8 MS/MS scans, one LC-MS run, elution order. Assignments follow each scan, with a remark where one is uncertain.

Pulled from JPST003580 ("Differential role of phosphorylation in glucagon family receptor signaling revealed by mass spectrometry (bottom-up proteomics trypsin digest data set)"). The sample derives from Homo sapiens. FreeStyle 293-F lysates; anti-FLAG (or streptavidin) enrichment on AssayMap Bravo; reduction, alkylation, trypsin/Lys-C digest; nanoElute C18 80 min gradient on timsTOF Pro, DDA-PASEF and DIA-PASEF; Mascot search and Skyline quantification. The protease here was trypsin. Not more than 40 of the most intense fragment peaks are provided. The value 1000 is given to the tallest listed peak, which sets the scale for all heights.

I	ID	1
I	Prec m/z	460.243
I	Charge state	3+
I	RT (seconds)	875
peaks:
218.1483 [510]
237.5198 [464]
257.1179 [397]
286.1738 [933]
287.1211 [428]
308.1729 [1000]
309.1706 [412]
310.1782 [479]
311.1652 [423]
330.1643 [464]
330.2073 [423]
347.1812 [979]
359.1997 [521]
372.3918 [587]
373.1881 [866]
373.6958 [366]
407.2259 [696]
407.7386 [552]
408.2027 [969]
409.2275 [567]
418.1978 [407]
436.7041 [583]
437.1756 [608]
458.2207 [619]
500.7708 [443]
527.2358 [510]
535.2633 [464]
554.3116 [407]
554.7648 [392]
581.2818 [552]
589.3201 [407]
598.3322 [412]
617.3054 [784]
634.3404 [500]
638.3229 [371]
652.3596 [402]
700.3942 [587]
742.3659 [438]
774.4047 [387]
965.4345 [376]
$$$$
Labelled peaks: none
Peptide call: no peptide assigned

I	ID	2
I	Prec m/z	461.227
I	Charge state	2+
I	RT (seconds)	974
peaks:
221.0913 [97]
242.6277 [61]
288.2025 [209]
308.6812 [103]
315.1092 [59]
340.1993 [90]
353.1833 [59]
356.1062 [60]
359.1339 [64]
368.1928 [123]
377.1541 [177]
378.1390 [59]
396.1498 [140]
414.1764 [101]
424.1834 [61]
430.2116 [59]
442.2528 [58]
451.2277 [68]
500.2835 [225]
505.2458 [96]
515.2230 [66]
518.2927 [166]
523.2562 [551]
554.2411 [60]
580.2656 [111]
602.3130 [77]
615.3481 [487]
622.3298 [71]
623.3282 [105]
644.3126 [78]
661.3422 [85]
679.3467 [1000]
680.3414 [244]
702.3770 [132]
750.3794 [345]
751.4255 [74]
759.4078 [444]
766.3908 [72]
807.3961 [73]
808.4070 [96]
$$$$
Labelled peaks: y5-H2O = 505.25, y5 = 523.26, y6 = 622.33, y7-H2O = 661.34, y7 = 679.35, y8 = 750.38, y9 = 807.40
Peptide call: (+57.02)-GGAGVGSMTK
Certainty: 0.40

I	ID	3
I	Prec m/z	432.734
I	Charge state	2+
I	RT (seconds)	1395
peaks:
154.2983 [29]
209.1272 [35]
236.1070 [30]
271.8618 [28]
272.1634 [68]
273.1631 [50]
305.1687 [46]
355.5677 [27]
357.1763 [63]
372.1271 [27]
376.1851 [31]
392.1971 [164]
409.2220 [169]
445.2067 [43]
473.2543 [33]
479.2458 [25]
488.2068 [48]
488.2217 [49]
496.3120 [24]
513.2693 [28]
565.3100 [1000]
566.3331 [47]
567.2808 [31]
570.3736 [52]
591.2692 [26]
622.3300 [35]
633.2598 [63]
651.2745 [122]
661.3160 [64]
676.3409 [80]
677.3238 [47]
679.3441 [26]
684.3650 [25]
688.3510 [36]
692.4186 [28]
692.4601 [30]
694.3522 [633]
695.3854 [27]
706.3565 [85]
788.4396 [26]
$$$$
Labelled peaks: a2 = 272.16, b3 = 357.18, y3-NH3 = 392.20, y3 = 409.22, y5 = 565.31, y6-H2O = 676.34, y6-NH3 = 677.32, y6 = 694.35
Peptide call: (+57.02)-IEGVYAR
Certainty: 0.35

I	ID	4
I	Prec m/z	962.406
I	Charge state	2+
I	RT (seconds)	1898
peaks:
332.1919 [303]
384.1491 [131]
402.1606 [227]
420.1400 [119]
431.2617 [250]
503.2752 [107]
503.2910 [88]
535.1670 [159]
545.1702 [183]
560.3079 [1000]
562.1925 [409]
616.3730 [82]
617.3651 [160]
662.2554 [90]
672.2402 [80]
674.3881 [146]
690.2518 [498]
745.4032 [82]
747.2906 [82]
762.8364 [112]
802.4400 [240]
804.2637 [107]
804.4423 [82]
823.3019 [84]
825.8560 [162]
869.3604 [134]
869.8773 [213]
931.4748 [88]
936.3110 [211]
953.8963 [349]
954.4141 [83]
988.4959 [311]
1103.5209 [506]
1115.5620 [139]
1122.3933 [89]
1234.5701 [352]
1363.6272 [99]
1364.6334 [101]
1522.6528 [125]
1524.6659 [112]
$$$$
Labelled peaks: b4-H2O = 384.15, b4 = 402.16, int. C(+57.02)QM = 420.14, y4 = 503.28, int. C(+57.02)QMD = 535.17, b5-NH3 = 545.17, b5 = 562.19, y5 = 616.37, a6 = 662.26, b6-H2O = 672.24, b6 = 690.25, y6 = 802.44, b7-NH3 = 804.26, y13++ = 825.86, y14++ = 869.36, y7 = 931.47, b8 = 936.31, prec-NH3++ = 953.90, y8 = 988.50, y9 = 1103.52, b10 = 1122.39, y10 = 1234.57, y12 = 1522.65
Peptide call: DASQC(+57.02)QMDGEE(+57.02)IEVQK
Certainty: 0.25
Alternatives: DASQC(+57.02)QMDGEEIEVQK(+57.02), 0.20; DASQC(+57.02)QMDGE(+57.02)EIEVQK, 0.05
Too few site-determining ions to place the modification firmly.

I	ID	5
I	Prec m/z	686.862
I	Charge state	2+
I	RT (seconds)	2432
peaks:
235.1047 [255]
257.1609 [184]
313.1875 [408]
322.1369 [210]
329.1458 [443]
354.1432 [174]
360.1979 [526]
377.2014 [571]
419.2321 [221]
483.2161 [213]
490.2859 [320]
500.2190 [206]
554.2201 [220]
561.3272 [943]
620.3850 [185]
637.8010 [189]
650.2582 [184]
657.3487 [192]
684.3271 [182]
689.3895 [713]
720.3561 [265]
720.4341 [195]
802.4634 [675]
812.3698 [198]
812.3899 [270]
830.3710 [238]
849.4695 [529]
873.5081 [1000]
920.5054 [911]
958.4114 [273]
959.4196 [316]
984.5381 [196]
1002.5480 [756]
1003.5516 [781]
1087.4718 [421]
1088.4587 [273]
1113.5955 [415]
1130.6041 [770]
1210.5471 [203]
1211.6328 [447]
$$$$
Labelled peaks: int. ALQ = 313.19, int. AQE = 329.15, b3-NH3 = 354.14, y3 = 377.20, y4 = 490.29, b4 = 500.22, b5-NH3 = 554.22, y5 = 561.33, b6 = 684.33, y6 = 689.39, y7 = 802.46, b7 = 812.39, y8 = 873.51, y9-H2O = 984.54, y9 = 1002.55, y9 13C = 1003.55, y10-NH3 = 1113.60, y10 = 1130.60
Peptide call: (+57.02)-NAQEALQAIETK
Certainty: 0.30

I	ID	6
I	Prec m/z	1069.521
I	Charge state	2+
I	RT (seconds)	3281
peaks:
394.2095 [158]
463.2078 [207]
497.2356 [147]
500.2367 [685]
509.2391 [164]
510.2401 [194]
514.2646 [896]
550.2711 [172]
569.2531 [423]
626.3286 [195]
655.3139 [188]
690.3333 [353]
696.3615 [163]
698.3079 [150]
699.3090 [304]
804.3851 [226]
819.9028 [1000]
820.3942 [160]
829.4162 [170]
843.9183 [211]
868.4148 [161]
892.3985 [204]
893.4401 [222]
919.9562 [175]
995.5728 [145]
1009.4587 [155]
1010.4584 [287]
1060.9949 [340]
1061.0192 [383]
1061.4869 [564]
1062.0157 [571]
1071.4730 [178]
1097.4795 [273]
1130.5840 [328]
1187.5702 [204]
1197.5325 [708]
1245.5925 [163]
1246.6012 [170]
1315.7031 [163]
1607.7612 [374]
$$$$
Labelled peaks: int. PGPAA = 394.21, b4 = 500.24, int. PGPAAD = 509.24, b8-H2O = 804.39, y16++ = 819.90, b9 = 893.44, prec-NH3++ = 1060.99, y10 = 1130.58, y11 = 1245.59, y11 13C = 1246.60
Peptide call: (+57.02)-ALEEPGPAADPTAFQGPWAR
Certainty: 0.35

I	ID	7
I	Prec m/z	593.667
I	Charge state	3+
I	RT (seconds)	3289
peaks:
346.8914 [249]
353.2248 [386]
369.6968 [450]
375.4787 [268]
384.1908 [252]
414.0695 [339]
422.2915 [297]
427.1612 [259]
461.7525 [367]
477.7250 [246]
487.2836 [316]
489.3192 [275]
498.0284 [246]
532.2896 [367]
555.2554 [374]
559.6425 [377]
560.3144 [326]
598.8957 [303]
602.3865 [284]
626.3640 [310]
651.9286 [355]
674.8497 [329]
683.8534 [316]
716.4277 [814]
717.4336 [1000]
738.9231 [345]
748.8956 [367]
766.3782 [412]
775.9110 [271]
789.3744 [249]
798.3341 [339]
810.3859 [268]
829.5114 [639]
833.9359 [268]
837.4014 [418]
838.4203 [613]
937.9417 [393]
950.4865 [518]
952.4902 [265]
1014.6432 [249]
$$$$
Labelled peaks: b9++ = 532.29, y5 = 602.39, y6 = 716.43, y7 = 829.51, b7 = 837.40, b8 = 950.49
Peptide call: (+57.02)-AVQHC(+57.02)LALLNLTLQK
Certainty: 0.20
Alternatives: AVQH(+57.02)C(+57.02)LALLNLTLQK, 0.10
Too few site-determining ions to place the modification firmly.

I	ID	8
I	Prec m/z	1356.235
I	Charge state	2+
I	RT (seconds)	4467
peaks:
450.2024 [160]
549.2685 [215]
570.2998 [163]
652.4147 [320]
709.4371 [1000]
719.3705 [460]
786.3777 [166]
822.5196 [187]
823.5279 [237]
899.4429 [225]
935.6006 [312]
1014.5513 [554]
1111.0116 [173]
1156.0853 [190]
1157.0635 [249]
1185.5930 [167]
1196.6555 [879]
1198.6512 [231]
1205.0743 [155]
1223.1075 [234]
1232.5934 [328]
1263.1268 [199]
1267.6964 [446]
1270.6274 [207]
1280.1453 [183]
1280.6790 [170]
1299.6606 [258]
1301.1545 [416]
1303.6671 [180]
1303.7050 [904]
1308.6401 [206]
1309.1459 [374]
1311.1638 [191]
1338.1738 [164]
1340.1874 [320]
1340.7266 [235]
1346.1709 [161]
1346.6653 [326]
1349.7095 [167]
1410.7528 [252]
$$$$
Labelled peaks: b4 = 450.20, b5 = 549.27, y6 = 652.41, y7 = 709.44, b7 = 719.37, y8 = 822.52, y9 = 935.60, b10-H2O = 1014.55
Peptide call: (+57.02)-FSSAVGLVTIVEC(+57.02)C(+57.02)PVLLGPPLLGR
Certainty: 0.40